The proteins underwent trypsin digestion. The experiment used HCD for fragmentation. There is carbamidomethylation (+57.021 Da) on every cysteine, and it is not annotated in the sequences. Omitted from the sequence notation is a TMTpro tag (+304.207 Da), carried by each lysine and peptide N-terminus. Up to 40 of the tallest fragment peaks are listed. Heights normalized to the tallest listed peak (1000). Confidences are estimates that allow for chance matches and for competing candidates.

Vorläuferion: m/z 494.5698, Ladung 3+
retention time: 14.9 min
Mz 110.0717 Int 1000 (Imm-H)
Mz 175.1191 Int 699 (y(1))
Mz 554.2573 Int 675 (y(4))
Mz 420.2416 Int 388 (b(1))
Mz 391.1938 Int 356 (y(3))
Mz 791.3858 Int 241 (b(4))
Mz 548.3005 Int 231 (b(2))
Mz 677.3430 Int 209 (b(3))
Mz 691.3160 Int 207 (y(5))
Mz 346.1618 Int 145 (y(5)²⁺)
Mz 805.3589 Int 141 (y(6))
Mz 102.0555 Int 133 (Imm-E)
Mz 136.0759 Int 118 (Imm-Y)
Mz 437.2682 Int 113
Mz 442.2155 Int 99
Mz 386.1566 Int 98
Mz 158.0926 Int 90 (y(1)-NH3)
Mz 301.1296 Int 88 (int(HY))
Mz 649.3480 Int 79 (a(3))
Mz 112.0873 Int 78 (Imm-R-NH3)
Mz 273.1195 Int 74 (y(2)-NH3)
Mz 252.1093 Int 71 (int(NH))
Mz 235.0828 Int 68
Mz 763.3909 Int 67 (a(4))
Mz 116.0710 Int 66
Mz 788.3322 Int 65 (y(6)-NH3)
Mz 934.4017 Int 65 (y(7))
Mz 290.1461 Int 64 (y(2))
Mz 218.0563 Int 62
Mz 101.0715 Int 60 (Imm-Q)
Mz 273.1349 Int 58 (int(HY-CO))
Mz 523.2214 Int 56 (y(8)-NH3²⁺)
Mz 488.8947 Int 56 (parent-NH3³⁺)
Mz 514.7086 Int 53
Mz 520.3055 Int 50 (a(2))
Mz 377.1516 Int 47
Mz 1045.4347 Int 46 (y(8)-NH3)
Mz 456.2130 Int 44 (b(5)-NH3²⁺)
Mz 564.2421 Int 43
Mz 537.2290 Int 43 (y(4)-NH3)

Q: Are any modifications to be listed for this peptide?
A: Negative.

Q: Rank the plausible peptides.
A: DQENHYTDR, probability 99%

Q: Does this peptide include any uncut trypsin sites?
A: None.

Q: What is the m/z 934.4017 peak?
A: The peak at m/z 934.4017 comes from y(7), that is, the last 7 residues (ENHYTDR), charge 1+.

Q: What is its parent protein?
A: Nuclear speckle splicing regulatory protein 1 (NSRP1, Q9H0G5, Homo sapiens), residues 327 to 335.

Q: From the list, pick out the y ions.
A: y1, y2, y3, y4, y5, y6 and y7.